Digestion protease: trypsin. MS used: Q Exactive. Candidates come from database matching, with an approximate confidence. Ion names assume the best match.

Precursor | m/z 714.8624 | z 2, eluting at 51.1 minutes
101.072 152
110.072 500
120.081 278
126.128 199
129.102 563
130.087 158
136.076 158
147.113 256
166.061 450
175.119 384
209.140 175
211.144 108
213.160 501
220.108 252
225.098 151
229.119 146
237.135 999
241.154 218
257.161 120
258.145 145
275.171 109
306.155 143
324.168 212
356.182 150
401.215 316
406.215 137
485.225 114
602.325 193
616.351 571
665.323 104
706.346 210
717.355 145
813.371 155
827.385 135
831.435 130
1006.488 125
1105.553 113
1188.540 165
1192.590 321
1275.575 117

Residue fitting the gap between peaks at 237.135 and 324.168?
The gap comes to 87.033. The residue that fits is serine (S), residue mass 87.032.

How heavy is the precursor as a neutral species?
1427.710 Da, obtained as 2 × (m/z − 1.00728).

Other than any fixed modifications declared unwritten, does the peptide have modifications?
Yes; carbamidomethylation on C6.

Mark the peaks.
y1 = 147.113; y2 = 275.171; y3 = 406.215; y5 = 616.351; y8 = 1006.488; y9 = 1105.553; y10 = 1192.590; y11^2+ = 665.323; b2 = 237.135; b3 = 324.168; b7 = 813.371; y1-H2O = 129.102; y1-NH3 = 130.087; y2-H2O = 257.161; y2-NH3 = 258.145; b3-H2O = 306.155; a2 = 209.140; precursor-NH3^2+ = 706.346; internal PL = 211.144; internal HS = 225.098; imm. Q = 101.072; imm. H = 110.072

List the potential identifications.
VHSVMC[Carbamidomethyl]VPLMQK 0.99

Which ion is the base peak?
The ion b2 accounts for m/z 237.135: the first 2 residues (VH), charge 1+.